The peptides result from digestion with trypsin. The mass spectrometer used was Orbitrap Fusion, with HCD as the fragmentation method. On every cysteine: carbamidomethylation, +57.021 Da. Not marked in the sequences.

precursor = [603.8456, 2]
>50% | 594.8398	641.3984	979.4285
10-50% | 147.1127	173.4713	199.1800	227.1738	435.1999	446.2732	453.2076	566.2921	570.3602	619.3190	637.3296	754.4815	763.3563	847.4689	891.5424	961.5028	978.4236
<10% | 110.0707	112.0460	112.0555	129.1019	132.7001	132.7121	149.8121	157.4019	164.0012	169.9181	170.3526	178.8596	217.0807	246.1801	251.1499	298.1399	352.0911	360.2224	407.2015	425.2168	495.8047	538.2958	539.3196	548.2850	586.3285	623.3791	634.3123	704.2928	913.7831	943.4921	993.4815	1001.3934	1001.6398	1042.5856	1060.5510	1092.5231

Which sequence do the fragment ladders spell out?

Neutral precursor mass: 1205.677 Da, from m/z 603.8456 at charge 2+.

Take water plus a proton (19.018) as the start and read the y series from the C-terminus:
y1 147.1127: +128.0949 = K
y2 246.1801: +99.0674 = V
y3 360.2224: +114.0423 = N
y5 570.3602: +210.1378 = a gap that may be L/I + P (this step gives no order)
y6 641.3984: +71.0382 = A
y7 754.4815: +113.0831 = L/I
y8 891.5424: +137.0609 = H
Delta mass, final y ion to intact peptide (MH+): 315.14 = a gap that may be E + W (this step gives no order)

b series, read from the N-terminus, beginning at a proton (1.007):
b2 217.0807: +216.0734 = a gap that may be D + T, or E + S (this step gives no order)
b4 453.2076: +236.1269 = a gap that may be H + V (this step gives no order)
b5 566.2921: +113.0845 = L/I
b6 637.3296: +71.0375 = A
b8 847.4689: +210.1393 = a gap that may be L/I + P (this step gives no order)
b9 961.5028: +114.0339 = N
MH+ - H2O - last b ion: 227.17 = a gap that may be K + V (this step gives no order)

From b 217.0807, y 891.5424 and the neutral mass: 99.07 = V

Together the steps give [216.0734 Da]VHLA[210.1393 Da]NVK, with each open stretch written as its mass. I and L are not distinguished.

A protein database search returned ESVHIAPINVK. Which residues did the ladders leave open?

The gap of 216.0734 is ES, calculated 216.075.
The gap of 210.1393 is PI, calculated 210.137.
The peptide's calculated mass is 1205.677 Da.

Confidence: 99%
Peak labels: imm(H) at 110.0707 | y1-18 at 129.1019 | y1 at 147.1127 | b2 at 217.0807 | y2 at 246.1801 | HI internal at 251.1499 | b3-18 at 298.1399 | y3 at 360.2224 | a4 at 425.2168 | b4-18 at 435.1999 | y8(2+) at 446.2732 | b4 at 453.2076 | y9(2+) at 495.8047 | a5 at 538.2958 | y10(2+) at 539.3196 | b5-18 at 548.2850 | b5 at 566.2921 | y5 at 570.3602 | prec-18(2+) at 594.8398 | b6-18 at 619.3190 | b6 at 637.3296 | y6 at 641.3984 | y7 at 754.4815 | b8 at 847.4689 | y8 at 891.5424 | b9-18 at 943.4921 | b9 at 961.5028